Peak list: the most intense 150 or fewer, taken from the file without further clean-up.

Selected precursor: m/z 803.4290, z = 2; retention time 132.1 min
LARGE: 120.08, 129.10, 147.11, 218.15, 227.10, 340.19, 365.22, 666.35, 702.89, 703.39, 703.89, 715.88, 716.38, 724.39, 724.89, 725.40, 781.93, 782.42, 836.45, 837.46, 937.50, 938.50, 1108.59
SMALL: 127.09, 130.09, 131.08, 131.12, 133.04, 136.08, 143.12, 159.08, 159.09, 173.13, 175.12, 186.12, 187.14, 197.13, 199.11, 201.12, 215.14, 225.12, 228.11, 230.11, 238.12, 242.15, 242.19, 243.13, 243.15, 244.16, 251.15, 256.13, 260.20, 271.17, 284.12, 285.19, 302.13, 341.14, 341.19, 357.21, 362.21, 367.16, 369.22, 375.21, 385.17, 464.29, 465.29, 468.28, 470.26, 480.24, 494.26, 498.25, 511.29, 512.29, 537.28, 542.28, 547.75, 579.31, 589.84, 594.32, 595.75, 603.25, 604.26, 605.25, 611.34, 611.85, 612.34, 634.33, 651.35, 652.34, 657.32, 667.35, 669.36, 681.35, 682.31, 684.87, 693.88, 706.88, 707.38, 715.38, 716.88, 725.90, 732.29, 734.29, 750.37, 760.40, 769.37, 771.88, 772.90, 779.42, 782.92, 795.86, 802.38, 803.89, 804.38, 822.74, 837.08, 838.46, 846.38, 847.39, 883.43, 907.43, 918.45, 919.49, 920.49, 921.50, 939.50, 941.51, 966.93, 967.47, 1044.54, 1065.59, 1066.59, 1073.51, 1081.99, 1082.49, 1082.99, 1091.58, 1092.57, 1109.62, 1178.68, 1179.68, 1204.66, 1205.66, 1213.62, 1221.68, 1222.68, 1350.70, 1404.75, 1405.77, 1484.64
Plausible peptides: {"SAPELK[+43.0058]TGISDVFAK": "99%"}
Error: +1.5 ppm | Share of listed intensity explained: 60% | Source protein: Nucleolin (NCL, P19338) | Position in protein: 319-333 | Protein's organism: Homo sapiens | Neutral mass: 1604.843 Da
Fragment ions:
| m/z | ion |
|---|---|
| 120.08 | F immonium |
| 129.10 | y1-H2O |
| 130.09 | y1-NH3 |
| 131.08 | a2 |
| 147.11 | y1 |
| 159.08 | b2 |
| 199.11 | internal-PE-CO |
| 201.12 | y2-NH3 |
| 215.14 | internal-EL-CO |
| 218.15 | y2 |
| 225.12 | internal-EL-H2O |
| 227.10 | internal-PE |
| 228.11 | internal-PE M+1 |
| 238.12 | b3-H2O |
| 243.13 | internal-EL |
| 256.13 | b3 |
| 285.19 | internal-LK[+43.0058] |
| 340.19 | internal-PEL |
| 341.19 | internal-PEL M+1 |
| 365.22 | y3 |
| 367.16 | b4-H2O |
| 385.17 | b4 |
| 464.29 | y4 |
| 465.29 | y4 M+1 |
| 470.26 | a5 |
| 480.24 | b5-H2O |
| 498.25 | b5 |
| 511.29 | internal-PELK[+43.0058] |
| 512.29 | internal-PELK[+43.0058] M+1 |
| 579.31 | y5 |
| 611.34 | y11++ |
| 612.34 | internal-PELK[+43.0058]T |
| 651.35 | b6-H2O |
| 652.34 | b6-NH3 |
| 666.35 | y6 |
| 667.35 | y6 M+1 |
| 669.36 | b6 |
| 715.38 | y13-H2O++ |
| 715.88 | y13-NH3++ |
| 716.38 | y13-NH3++ M+1 |
| 716.88 | y13-NH3++ M+2 |
| 724.39 | y13++ |
| 724.89 | y13++ M+1 |
| 725.40 | y13++ M+2 |
| 725.90 | y13++ M+3 |
| 779.42 | y7 |
| 836.45 | y8 |
| 837.46 | y8 M+1 |
| 838.46 | y8 M+2 |
| 919.49 | y9-H2O |
| 937.50 | y9 |
| 938.50 | y9 M+1 |
| 939.50 | y9 M+2 |
| 1091.58 | y10-NH3 |
| 1108.59 | y10 |
| 1204.66 | y11-NH3 |
| 1205.66 | y11-NH3 M+1 |
| 1221.68 | y11 |
| 1222.68 | y11 M+1 |

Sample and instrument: Organism: Homo sapiens. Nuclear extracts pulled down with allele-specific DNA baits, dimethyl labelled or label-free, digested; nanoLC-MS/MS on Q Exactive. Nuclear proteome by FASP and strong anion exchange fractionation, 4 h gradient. Recorded for this sample: strain: LoVo. Proteins were digested with trypsin. Frag. method: HCD.